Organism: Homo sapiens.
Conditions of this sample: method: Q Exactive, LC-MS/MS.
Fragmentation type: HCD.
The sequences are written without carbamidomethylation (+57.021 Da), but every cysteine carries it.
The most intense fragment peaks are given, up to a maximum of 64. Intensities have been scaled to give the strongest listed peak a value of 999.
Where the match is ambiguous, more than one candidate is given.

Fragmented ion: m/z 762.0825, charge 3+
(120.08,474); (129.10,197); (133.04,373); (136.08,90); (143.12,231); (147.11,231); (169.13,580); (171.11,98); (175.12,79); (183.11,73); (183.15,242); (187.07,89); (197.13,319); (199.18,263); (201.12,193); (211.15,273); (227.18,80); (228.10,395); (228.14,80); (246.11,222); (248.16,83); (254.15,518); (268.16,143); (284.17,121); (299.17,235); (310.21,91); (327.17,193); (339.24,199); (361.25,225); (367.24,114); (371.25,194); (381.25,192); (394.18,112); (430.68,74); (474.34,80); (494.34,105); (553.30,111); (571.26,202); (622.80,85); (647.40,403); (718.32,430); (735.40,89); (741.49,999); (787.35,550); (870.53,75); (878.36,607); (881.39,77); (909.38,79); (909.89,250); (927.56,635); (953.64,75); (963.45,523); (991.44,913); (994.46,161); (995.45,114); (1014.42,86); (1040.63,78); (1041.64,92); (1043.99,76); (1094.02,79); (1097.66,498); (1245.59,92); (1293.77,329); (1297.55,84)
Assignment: RDNQGFCIPVGLGEPGLLLTK (prob. 0.99)
Chemical formula: C101H166N28O30S
Monoisotopic mass: 2283.2045 Da
Precursor mass error: +9.2 ppm
Cleavages seen: 13 of 20
Precursor neutral mass: 2283.226 Da
Fragment assignments: immonium F at 120.08 | y1-H2O at 129.10 | immonium C(cam) at 133.04 | GL-CO internal at 143.12 | y1 at 147.11 | PV-CO internal at 169.13 | GL internal at 171.11 | IP-CO internal at 183.15 | GE internal at 187.07 | PV internal at 197.13 | LL-CO internal at 199.18 | IP internal at 211.15 | LL internal at 227.18 | GLG internal at 228.14 | y2 at 248.16 | PVG internal at 254.15 | PGL internal at 268.16 | IPV internal at 310.21 | y3 at 361.25 | IPVG internal at 367.24 | y7²⁺ at 371.25 | PGLL internal at 381.25 | b7-H2O²⁺ at 430.68 | y4 at 474.34 | PGLLL internal at 494.34 | PVGLGE internal at 553.30 | b5 at 571.26 | b11²⁺ at 622.80 | y13²⁺ at 647.40 | b6 at 718.32 | y7 at 741.49 | y8 at 870.53 | b7 at 878.36 | y9 at 927.56 | a8 at 963.45 | b8 at 991.44 | y10 at 1040.63 | y11 at 1097.66 | y13 at 1293.77